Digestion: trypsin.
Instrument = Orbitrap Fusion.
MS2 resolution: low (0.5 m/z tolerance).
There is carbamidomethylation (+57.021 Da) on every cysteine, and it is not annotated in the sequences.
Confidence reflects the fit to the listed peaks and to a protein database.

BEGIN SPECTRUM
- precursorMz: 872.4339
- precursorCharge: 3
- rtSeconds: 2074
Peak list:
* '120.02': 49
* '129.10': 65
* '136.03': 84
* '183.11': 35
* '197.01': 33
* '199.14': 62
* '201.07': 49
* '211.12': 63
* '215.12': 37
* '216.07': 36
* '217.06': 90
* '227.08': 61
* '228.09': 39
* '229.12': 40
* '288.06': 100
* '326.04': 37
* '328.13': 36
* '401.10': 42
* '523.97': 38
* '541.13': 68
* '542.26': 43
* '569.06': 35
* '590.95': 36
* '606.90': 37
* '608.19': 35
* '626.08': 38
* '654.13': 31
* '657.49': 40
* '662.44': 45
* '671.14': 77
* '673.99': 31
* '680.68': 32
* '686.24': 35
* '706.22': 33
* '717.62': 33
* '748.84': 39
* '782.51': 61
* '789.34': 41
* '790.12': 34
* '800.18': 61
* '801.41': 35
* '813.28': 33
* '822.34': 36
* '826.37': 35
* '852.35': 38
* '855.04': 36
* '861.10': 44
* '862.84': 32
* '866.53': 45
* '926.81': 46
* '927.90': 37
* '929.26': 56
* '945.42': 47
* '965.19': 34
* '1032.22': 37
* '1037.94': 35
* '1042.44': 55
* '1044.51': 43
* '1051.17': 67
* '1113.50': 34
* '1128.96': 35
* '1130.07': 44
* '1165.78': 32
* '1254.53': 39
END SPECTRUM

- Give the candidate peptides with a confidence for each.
  SEALDGIDYSKIPLALEEGFEYR [secure, 99%]

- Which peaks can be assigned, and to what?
  F immonium	120.02
Y immonium	136.03
b(2)	217.06
b(3)	288.06
b(4)	401.10
y(11)²⁺	662.44
y(5)	671.14
b(7)	686.24
y(6)	800.18
y(14)²⁺	826.37
precursor-H2O³⁺	866.53
y(7)	929.26
y(8)	1042.44
y(9)	1113.50

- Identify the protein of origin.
  Regulatory protein zeste (apt-RB, D3DMD0, Drosophila melanogaster), residues 210 to 232; number of other genes with the same peptide: 1.

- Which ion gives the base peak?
  Ion b(3) is the peak at m/z 288.06: the first 3 residues (SEA), charge 1+.